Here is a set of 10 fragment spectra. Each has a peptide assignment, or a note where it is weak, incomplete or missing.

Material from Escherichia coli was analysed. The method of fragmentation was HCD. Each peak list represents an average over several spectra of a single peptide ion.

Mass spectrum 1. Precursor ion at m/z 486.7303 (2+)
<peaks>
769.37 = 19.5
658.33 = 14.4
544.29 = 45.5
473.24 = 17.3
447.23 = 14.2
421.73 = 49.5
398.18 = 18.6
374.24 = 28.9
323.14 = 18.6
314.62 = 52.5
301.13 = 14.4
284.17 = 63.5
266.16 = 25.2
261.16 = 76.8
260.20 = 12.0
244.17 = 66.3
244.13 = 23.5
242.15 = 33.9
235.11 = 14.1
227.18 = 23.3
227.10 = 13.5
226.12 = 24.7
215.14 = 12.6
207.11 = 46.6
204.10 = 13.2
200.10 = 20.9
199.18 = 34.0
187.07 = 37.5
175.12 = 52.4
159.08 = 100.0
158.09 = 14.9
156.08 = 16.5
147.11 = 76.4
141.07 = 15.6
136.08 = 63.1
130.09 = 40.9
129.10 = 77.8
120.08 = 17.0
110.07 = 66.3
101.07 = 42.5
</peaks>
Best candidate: N(+0.98)AQNPYHK
How sure: 99%
Alternatives: none close
Source protein: Dipeptide-binding protein (dppA, P23847)
Organism: Escherichia coli
Residues the ladder does not order: N1-A2
Identified fragments: {"159.08": "a2", "129.10": "y1-H2O", "147.11": "y1", "110.07": "H immonium", "284.17": "y2", "136.08": "Y immonium", "544.29": "y4", "101.07": "Q immonium", "130.09": "y1-NH3", "187.07": "b2", "266.16": "y2-H2O", "398.18": "int(PYH)", "658.33": "y5", "447.23": "y3"}

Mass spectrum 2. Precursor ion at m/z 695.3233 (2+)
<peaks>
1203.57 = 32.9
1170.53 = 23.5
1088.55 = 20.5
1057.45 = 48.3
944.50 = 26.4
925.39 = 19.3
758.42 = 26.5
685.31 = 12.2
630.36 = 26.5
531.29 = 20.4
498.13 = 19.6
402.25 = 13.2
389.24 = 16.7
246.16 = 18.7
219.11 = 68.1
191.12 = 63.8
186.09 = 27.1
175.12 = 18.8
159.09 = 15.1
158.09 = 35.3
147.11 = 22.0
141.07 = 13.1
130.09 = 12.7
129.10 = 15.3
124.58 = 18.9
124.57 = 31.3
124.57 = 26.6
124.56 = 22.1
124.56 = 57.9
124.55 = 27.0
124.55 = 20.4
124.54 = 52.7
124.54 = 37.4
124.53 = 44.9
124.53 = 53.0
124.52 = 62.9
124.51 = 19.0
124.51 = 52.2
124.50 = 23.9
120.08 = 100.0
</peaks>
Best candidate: N(+0.98)ADGSWQVENLR
How sure: 99%
Alternatives: none close
Source protein: AsmA family protein YicH (yicH, P31433)
Organism: Escherichia coli
Residues the ladder does not order: N1-A2, G4-S5, N10-L11
Identified fragments: {"158.09": "y1-NH3", "1203.57": "y10", "630.36": "y5", "758.42": "y6", "944.50": "y7", "1088.55": "y9", "531.29": "y4", "175.12": "y1", "159.09": "W immonium", "402.25": "y3"}

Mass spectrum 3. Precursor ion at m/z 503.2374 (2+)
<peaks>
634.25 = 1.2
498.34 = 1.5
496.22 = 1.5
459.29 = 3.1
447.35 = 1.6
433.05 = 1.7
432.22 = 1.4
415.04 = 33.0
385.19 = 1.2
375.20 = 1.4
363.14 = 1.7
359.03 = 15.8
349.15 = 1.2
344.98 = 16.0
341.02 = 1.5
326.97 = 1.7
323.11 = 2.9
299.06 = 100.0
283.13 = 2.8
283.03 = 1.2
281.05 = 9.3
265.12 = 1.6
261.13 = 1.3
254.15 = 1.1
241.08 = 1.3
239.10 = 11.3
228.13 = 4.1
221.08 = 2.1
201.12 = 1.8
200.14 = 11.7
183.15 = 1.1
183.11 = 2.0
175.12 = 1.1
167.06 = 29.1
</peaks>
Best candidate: NIFGYQYT
How sure: 90%
Alternatives: none close
Source protein: Tryptophanase (tnaA, P0A853)
Organism: Escherichia coli
Residues the ladder does not order: N1-I2, Y5-Q6, Y7-T8
Identified fragments: {"200.14": "a2", "228.13": "b2", "283.13": "y2", "265.12": "y2-H2O", "375.20": "b3", "432.22": "b4"}

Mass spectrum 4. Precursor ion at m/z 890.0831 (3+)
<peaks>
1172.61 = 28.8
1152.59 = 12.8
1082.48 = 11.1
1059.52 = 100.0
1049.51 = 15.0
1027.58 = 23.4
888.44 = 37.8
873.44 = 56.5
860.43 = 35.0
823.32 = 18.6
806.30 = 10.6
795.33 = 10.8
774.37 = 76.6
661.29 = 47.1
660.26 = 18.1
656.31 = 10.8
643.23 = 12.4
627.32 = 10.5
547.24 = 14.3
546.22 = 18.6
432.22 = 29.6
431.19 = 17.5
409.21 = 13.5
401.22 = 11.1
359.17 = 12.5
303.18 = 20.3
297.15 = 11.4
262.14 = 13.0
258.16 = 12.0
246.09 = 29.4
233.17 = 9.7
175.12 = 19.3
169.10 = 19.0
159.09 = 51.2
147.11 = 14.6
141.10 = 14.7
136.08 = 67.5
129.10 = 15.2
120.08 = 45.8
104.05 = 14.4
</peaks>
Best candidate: MNLN(+0.98)SIPAFDDNYIWVLNDEAGR
How sure: 80%
Alternatives: MNLNSIPAFDDN(+0.98)YIWVLNDEAGR (20%)
Source protein: Hydroxyacylglutathione hydrolase GloB (gloB, P0AC84)
Organism: Escherichia coli
Identified fragments for the first candidate: {"1059.52": "y9", "774.37": "y7", "136.08": "Y immonium", "873.44": "y8", "159.09": "W immonium", "661.29": "y6", "120.08": "F immonium", "432.22": "y4", "246.09": "b2", "1172.61": "y10", "303.18": "y3", "175.12": "y1", "169.10": "int(PA)", "546.22": "int(PAFDD)", "660.26": "int(PAFDDN)", "431.19": "int(PAFD)", "141.10": "int(PA-CO)", "104.05": "M immonium", "547.24": "y5", "359.17": "b3", "656.31": "b6-H2O"}

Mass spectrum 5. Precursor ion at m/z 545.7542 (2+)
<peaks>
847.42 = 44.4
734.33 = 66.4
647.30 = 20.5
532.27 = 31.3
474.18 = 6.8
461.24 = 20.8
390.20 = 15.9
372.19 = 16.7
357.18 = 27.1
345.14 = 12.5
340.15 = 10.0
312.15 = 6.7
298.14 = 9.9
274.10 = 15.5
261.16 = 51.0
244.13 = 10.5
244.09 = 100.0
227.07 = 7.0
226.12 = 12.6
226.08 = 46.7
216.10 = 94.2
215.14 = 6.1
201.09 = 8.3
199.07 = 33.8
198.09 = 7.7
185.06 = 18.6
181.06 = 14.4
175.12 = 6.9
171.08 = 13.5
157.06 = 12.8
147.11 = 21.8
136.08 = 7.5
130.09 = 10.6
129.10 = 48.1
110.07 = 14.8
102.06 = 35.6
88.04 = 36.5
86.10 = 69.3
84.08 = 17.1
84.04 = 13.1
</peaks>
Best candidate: NELSDAAENK
How sure: 99%
Alternatives: none close
Source protein: Small ribosomal subunit protein uS7 (rpsG, P02359)
Organism: Escherichia coli
Residues the ladder does not order: N1-E2
Identified fragments: {"244.09": "b2", "216.10": "a2", "86.10": "L/I immonium", "734.33": "y7", "261.16": "y2", "129.10": "y1-H2O", "226.08": "b2-H2O", "847.42": "y8", "88.04": "D immonium", "102.06": "E immonium", "532.27": "y5", "357.18": "b3", "147.11": "y1", "461.24": "y4", "647.30": "y6", "84.08": "K-NH3 immonium", "372.19": "y3-H2O", "390.20": "y3", "274.10": "int(SDA)", "84.04": "E-H2O immonium", "345.14": "int(SDAA)", "130.09": "y1-NH3", "244.13": "y2-NH3", "340.15": "b3-NH3", "201.09": "int(AE)", "227.07": "b2-NH3"}

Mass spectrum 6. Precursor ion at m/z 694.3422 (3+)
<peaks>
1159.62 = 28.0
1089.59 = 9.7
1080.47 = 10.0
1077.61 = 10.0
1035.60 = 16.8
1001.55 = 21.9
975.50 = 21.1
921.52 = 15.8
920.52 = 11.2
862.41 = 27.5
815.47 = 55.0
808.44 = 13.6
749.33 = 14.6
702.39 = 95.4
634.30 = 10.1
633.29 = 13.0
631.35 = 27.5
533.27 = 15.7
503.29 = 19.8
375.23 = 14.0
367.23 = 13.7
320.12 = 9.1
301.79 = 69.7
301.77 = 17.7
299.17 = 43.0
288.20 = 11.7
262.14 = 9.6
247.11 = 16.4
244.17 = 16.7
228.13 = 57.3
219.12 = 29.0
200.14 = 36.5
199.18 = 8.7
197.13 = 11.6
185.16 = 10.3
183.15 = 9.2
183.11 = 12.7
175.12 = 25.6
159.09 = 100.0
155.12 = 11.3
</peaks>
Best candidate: M(+15.99)VSLGEFGDQWLAQQSLR
How sure: 99%
Alternatives: none close
Residues the ladder does not order: M1-V2, S3-E6, F7-Q10
Identified fragments: {"159.09": "W immonium", "702.39": "y6", "815.47": "y7", "219.12": "a2", "631.35": "y5", "175.12": "y1", "1001.55": "y8", "503.29": "y4", "247.11": "b2", "375.23": "y3", "633.29": "b6", "183.11": "b2-CH4SO", "288.20": "y2", "634.30": "b6 M+1", "1080.47": "b10", "320.12": "int(FGD)"}

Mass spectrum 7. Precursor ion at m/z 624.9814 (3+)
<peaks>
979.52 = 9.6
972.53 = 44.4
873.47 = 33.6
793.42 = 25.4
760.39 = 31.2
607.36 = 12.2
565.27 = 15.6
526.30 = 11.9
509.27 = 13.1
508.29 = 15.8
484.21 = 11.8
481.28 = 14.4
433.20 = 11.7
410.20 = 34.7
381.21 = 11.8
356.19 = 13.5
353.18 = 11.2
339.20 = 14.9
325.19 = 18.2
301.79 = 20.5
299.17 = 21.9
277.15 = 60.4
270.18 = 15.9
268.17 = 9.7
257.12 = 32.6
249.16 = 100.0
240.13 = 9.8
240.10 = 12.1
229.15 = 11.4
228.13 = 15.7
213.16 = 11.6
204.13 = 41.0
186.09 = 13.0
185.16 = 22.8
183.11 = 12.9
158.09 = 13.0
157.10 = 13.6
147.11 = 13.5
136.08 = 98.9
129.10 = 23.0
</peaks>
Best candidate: NALATIAQAQEESLGDNK
How sure: 60%
Alternatives: none close
Identified fragments: {"129.10": "y1-H2O", "299.17": "b3", "147.11": "y1", "158.09": "a2", "186.09": "b2", "433.20": "y4", "353.18": "b4-NH3"}

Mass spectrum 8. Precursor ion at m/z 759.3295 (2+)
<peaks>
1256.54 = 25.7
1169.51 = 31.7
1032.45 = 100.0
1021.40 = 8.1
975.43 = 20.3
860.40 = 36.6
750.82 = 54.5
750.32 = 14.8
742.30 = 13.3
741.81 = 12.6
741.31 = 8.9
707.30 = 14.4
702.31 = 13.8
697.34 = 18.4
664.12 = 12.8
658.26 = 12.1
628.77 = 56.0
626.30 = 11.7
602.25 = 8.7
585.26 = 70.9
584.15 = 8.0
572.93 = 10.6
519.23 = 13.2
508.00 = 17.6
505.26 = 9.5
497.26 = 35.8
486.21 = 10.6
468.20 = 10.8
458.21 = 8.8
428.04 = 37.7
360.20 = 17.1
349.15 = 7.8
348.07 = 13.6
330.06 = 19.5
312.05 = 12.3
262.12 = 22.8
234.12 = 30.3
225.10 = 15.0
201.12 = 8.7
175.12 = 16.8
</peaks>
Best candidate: NFSHGDYAEHGQR
How sure: 99%
Alternatives: none close
Source protein: Pyruvate kinase I (pykF, P0AD61)
Organism: Escherichia coli
Residues the ladder does not order: G11-Q12
Identified fragments: {"1032.45": "y9", "585.26": "y10(2+)", "628.77": "y11(2+)", "750.82": "parent-NH3(2+)", "860.40": "y7", "497.26": "y4", "1169.51": "y10", "234.12": "a2", "1256.54": "y11", "262.12": "b2", "975.43": "y8", "697.34": "y6", "360.20": "y3", "175.12": "y1", "225.10": "int(SH)", "750.32": "parent-H2O(2+)", "702.31": "y12(2+)", "658.26": "b6", "626.30": "y5", "468.20": "b4-H2O", "486.21": "b4", "458.21": "a4", "1021.40": "b9", "349.15": "b3"}

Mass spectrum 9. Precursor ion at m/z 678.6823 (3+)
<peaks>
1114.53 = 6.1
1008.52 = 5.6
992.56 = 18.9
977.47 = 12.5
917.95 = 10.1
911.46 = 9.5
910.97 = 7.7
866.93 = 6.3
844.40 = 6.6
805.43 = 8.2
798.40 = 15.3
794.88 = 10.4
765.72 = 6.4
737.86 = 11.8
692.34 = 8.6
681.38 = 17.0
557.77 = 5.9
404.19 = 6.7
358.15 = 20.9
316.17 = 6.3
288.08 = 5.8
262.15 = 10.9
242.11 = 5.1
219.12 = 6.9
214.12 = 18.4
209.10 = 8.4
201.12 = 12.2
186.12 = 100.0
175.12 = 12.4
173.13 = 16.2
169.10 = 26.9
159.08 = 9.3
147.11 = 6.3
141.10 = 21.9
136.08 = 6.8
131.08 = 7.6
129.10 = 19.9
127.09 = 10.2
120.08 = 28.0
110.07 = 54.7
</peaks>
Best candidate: NVGDDLNEGKPTLPLLHAM
How sure: 60%
Alternatives: none close
Identified fragments: {"186.12": "a2", "110.07": "H immonium", "358.15": "y3", "992.56": "y9", "214.12": "b2", "681.38": "y6", "911.46": "y17(2+) M+1", "209.10": "int(HA)", "910.97": "y17(2+)", "288.08": "int(GDD)"}

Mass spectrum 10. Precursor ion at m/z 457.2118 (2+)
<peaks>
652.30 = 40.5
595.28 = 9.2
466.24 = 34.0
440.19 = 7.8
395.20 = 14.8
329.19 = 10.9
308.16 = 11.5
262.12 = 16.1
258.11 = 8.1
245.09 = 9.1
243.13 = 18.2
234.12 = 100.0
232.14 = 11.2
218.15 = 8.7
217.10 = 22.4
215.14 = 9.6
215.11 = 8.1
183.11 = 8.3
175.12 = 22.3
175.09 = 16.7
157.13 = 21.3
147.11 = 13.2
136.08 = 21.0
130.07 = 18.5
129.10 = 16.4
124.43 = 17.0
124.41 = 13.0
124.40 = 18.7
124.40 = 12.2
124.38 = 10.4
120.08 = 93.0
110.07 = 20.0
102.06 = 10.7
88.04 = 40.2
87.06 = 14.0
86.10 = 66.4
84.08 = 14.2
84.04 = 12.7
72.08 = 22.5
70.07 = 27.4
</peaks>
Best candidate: NFGEAYGR
How sure: 99%
Alternatives: none close
Source protein: Protein NrdI (nrdI, P0A772)
Organism: Escherichia coli
Residues the ladder does not order: N1-F2
Identified fragments: {"234.12": "a2", "120.08": "F immonium", "652.30": "y6", "466.24": "y4", "175.12": "y1", "136.08": "Y immonium", "262.12": "b2", "395.20": "y3", "87.06": "a1", "84.04": "E-H2O immonium", "232.14": "y2", "102.06": "E immonium", "595.28": "y5", "245.09": "b2-NH3", "258.11": "int(GEA)", "215.11": "y2-NH3"}